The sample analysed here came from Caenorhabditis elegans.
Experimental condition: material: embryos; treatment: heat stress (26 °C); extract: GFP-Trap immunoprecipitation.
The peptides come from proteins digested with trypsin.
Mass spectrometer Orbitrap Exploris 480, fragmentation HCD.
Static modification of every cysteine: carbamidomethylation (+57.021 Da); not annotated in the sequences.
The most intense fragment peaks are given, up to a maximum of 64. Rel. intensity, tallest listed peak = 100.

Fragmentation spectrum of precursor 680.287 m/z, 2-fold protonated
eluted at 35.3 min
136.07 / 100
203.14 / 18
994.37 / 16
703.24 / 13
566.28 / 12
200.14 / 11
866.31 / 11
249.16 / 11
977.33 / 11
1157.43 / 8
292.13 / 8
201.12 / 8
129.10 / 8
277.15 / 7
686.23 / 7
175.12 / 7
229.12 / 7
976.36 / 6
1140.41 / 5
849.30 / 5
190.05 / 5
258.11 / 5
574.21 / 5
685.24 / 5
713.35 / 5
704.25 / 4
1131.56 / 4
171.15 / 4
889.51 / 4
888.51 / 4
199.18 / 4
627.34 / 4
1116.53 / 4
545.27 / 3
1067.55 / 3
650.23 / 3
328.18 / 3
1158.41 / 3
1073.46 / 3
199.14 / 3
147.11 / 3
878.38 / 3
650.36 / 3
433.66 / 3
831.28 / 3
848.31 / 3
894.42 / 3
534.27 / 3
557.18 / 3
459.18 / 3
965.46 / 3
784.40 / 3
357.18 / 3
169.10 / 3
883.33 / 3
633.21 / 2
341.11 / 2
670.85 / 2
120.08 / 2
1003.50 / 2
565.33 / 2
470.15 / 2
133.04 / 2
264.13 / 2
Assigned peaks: 203.14 y2; 459.18 b4; 574.21 b5; 703.24 b6; 866.31 b7; 994.37 b8; 1157.43 b9; 557.18 b5-NH3; 685.24 b6-H2O; 686.23 b6-NH3; 848.31 b7-H2O; 976.36 b8-H2O; 977.33 b8-NH3; 1140.41 b9-NH3; 249.16 internal-YL-CO; 264.13 internal-YQ-CO; 277.15 internal-YL; 292.13 internal-YQ; 136.07 immonium Y
Interpretation: TDQNDEYQYLA (99%)
Formula: C58H82N14O24
Calculated mass: 1358.5626 Da
Matched intensity: 58%
Bond coverage: 6 of 10
Protein: Cullin-2 (cul-2, Q17390)
Location: 781-791
Observed mass: 1358.559 Da